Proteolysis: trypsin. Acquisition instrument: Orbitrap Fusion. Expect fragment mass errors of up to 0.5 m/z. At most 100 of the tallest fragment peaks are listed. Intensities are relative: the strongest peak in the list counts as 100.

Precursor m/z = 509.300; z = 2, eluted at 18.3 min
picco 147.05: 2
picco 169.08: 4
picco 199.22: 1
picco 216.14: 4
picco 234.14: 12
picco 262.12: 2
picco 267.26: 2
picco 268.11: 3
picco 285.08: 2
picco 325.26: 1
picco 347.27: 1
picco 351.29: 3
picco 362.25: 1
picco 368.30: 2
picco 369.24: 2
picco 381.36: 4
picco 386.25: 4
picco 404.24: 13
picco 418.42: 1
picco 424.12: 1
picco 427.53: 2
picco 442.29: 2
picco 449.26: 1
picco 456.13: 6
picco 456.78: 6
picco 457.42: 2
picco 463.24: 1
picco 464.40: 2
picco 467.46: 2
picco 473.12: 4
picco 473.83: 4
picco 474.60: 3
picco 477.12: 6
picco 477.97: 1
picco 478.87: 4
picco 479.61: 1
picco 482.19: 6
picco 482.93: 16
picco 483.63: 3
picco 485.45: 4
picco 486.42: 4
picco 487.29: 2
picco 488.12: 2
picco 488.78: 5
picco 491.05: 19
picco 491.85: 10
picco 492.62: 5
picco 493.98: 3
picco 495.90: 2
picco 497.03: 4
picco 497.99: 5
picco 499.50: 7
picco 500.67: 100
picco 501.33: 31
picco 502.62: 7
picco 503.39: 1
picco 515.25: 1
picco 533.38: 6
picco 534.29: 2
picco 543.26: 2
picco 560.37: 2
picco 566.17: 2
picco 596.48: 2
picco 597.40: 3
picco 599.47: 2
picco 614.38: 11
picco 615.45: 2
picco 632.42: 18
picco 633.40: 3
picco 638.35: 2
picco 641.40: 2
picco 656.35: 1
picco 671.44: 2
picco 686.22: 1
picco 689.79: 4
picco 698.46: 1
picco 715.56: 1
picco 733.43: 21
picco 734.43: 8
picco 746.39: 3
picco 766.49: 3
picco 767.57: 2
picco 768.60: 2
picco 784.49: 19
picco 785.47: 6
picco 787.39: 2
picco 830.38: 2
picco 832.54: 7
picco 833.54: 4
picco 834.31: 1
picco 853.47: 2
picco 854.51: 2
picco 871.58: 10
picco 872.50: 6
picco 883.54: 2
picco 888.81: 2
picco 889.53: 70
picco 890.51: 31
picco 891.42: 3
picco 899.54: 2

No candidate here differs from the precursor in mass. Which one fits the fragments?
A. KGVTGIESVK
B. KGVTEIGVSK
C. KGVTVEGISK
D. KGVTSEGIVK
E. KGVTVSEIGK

Answer: C
Matched ions (b and y): 8 for A, 12 for B, 17 for C, 9 for D and 12 for E.

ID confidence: 99%
Explained peaks:
234.14 y2
404.24 y4
533.38 y5
632.42 y6
733.43 y7
832.54 y8
889.53 y9
485.45 b5
614.38 b6
671.44 b7
784.49 b8
871.58 b9
216.14 y2-H2O
169.08 b2-NH3
268.11 b3-NH3
368.30 b4-H2O
597.40 b6-NH3
766.49 b8-H2O
854.51 b9-NH3
500.67 prec-H2O++
534.29 y5 isotope
633.40 y6 isotope
734.43 y7 isotope
767.57 b8-H2O isotope
785.47 b8 isotope
833.54 y8 isotope
890.51 y9 isotope